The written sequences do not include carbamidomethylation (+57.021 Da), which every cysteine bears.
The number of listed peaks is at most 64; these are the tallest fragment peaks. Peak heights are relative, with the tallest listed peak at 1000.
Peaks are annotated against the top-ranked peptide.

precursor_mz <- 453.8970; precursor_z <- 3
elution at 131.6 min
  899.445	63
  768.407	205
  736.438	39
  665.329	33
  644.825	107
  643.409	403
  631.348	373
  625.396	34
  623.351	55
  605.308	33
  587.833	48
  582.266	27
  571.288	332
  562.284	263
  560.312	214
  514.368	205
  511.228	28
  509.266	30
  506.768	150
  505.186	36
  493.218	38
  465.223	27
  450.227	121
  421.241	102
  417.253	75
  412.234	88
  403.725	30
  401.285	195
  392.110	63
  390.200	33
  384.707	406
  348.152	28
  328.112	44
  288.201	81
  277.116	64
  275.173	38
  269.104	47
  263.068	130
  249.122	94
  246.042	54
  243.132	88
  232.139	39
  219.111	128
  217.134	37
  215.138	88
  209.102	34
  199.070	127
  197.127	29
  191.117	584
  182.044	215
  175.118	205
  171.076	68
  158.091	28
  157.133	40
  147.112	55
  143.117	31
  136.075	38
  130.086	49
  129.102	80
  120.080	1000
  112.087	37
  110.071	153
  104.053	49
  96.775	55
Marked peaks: none
Peptide candidates: no confident match
Neutral mass: 1358.669 Da

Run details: The protein sample was treated with trypsin for digestion. Run on Q Exactive, fragmented with HCD.